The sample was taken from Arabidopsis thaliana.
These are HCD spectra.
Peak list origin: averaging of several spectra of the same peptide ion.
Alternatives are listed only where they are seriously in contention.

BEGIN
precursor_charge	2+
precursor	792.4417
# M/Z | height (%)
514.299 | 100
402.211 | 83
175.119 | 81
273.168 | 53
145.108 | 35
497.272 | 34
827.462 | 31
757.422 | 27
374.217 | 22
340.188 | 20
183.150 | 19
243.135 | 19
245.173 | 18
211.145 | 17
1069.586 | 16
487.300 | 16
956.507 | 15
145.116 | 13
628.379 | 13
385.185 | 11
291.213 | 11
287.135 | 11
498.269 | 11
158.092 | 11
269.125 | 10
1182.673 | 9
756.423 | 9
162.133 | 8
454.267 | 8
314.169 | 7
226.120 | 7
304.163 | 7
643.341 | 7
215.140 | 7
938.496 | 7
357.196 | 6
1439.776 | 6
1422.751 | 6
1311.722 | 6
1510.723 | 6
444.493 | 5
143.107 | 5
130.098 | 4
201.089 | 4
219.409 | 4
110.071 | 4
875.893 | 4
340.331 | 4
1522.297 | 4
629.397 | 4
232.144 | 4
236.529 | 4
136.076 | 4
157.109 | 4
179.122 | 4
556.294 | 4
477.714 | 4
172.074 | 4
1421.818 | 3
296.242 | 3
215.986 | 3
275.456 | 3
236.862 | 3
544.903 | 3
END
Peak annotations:
cleaved tag: 145.108
y1-H2O: 157.109
y1-NH3: 158.092
y1: 175.119
PL-CO internal: 183.150
EA internal: 201.089
PL internal: 211.145
EL-CO internal: 215.140
EL internal: 243.135
a1: 245.173
b1: 273.168
y2-NH3: 287.135
y2: 304.163
LEA internal: 314.169
IEP internal: 340.188
a2: 374.217
b2-NH3: 385.185
b2: 402.211
a3: 487.300
b3-NH3: 498.269
y4: 514.299
b4: 628.379
y5: 643.341
y6: 756.423
b5: 757.422
y7: 827.462
y8-H2O: 938.496
y8: 956.507
y9: 1069.586
y10: 1182.673
y11: 1311.722
Potential peptides:
* (+144.10)-QELLEAIEPLER [99%]
Formula: C67[13C]3H118N17[15N]O23
Matched intensity: 78%
Protein's organism: Arabidopsis thaliana